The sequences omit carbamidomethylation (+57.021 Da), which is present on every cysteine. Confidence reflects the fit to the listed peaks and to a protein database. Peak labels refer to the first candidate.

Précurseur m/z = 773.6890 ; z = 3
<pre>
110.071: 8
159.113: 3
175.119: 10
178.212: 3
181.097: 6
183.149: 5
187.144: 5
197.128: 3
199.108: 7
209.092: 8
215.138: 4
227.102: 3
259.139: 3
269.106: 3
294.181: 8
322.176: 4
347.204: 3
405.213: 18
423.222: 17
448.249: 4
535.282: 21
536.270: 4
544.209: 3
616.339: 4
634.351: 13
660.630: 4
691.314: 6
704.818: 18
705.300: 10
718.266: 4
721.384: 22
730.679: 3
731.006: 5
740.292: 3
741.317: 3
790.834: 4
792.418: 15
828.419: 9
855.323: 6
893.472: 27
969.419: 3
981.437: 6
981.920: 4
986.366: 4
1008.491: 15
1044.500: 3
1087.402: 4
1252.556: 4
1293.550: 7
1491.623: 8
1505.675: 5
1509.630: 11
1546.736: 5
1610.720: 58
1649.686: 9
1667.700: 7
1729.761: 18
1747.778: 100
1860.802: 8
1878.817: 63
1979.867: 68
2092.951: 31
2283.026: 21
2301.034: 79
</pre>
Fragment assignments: 1747.778 = y16, 1979.867 = y18, 1878.817 = y17, 1610.720 = y15, 2092.951 = y19, 893.472 = y9, 721.384 = y7, 535.282 = y5, 1729.761 = y16-18, 423.222 = b4-18, 792.418 = y8, 1008.491 = y10, 634.351 = y6, 1509.630 = b13-18, 175.119 = y1, 110.071 = imm. H, 209.092 = b2-18, 1860.802 = y17-18, 1293.550 = b11-18, 1667.700 = b15-18, 199.108 = a2, 981.437 = y18-18(2+), 187.144 = internal-LT-28, 1505.675 = y14-18, 790.834 = b14-18(2+), 448.249 = y4, 616.339 = y6-18, 1252.556 = y12, 322.176 = b3-18, 660.630 = y18(3+), 215.138 = internal-LT, 981.920 = y18-17(2+), 227.102 = b2, 259.139 = y2-17, 197.128 = internal-LT-18, 347.204 = y3, 269.106 = internal-MH
ID: EPLTMHSDREDDTASVSTATR
P(correct): 99%
Other possibilities: nothing close
Elemental formula: C92H151N29O39S
Theoretical neutral mass: 2318.0445 Da
Precursor error: +0.3 ppm
Cleavages seen: 15 of 20
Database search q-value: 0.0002
Precursor neutral mass: 2318.045 Da
Order not shown by the fragments: E1-P2, S7-R9, E10-D11, A19-T20

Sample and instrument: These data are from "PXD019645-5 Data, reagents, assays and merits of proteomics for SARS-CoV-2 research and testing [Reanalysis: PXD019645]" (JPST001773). Protease: trypsin. Data acquired on Orbitrap Fusion Lumos.